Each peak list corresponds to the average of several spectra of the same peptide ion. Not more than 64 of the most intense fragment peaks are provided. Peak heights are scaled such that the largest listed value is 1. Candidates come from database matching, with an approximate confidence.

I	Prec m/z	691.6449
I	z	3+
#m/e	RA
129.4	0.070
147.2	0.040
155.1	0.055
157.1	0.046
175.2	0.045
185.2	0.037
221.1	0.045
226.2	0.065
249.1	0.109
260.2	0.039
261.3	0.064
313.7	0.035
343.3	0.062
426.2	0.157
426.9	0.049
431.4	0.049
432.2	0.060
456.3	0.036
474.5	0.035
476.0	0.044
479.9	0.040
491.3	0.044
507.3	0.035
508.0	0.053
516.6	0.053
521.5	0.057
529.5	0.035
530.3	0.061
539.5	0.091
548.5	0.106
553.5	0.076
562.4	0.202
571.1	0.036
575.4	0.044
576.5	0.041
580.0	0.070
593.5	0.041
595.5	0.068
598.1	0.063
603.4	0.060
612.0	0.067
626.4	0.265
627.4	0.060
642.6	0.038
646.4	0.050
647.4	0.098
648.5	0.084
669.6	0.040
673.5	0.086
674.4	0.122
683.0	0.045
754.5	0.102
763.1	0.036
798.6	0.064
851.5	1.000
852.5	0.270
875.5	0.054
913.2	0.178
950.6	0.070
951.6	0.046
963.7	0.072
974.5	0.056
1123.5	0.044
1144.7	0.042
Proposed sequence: M[Oxidation]TGGDAAGHDGHVPGAPGEAPR - confident
Modified residues: oxidation on M1 | Elemental formula: C84H129N29O31S | Calculated mass: 2071.9130 Da | Share of listed intensity explained: 54% | Cleavages seen: 12 of 21 | Stretches of unproven order: G3-D5, A7-D10, G11-H12, G15-A16, G18-E19, A20-P21
Explained peaks: 175.2 y1, 249.1 b2, 343.3 y3, 426.2 y9++, 529.5 y5, 562.4 b12++, 612.0 b13++, 626.4 y6, 627.4 y6 iso1, 754.5 y8, 763.1 y16++, 798.6 y17++, 851.5 y9, 852.5 y9 iso1, 913.2 y20++, 950.6 y10, 951.6 y10 iso1, 963.7 y21++, 1123.5 b12, 1144.7 y12

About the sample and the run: This sample is of Zea mays origin. Precursor fragmentation: HCD. Low-resolution MS/MS; allow 0.5 m/z on fragment masses.